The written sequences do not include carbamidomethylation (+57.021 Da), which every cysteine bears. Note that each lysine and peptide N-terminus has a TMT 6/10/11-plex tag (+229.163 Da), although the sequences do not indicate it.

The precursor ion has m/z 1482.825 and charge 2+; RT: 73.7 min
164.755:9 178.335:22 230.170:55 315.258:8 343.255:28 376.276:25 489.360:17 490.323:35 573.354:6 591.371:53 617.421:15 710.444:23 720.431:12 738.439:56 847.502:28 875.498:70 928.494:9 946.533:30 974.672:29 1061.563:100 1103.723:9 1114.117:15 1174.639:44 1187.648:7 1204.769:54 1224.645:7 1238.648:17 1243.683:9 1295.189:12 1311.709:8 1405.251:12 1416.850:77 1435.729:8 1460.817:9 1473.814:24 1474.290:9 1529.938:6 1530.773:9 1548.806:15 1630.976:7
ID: LFTFHADICTLPDTEKQIK (very high)
Mods: only the fixed ones | Share of listed intensity explained: 91% | Cleavages seen: 17 of 18 | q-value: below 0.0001 | Protein match: Albumin (ALB, P02769) | Position in protein: 529-547 | Organism: Bos taurus | Measured neutral mass: 2963.635 Da | Order not fixed by the main ion series: P12-D13
Assignments:
164.755 9 none
178.335 22 none
230.170 55 intact tag
315.258 8 a1
343.255 28 b1
376.276 25 y1
489.360 17 y2
490.323 35 b2
573.354 6 b3-H2O
591.371 53 b3
617.421 15 y3
710.444 23 a4
720.431 12 b4-H2O
738.439 56 b4
847.502 28 a5
875.498 70 b5
928.494 9 internal PDTEKQ
946.533 30 b6
974.672 29 y4
1061.563 100 b7
1103.723 9 y5
1114.117 15 y15++
1174.639 44 b8
1187.648 7 y16++
1204.769 54 y6
1224.645 7 none
1238.648 17 b17++
1243.683 9 none
1295.189 12 b18++
1311.709 8 y18++
1405.251 12 none
1416.850 77 y8
1435.729 8 b10
1460.817 9 none
1473.814 24 prec-H2O++
1474.290 9 none
1529.938 6 y9
1530.773 9 none
1548.806 15 b11
1630.976 7 y10

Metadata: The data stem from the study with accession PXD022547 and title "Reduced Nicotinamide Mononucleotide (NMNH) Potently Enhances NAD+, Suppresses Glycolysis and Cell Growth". The material is from Homo sapiens. Sample conditions: material: cultured cells. Proteins were subjected to digestion with trypsin. For these measurements the instrument was Orbitrap Fusion Lumos and fragmentation was done by HCD.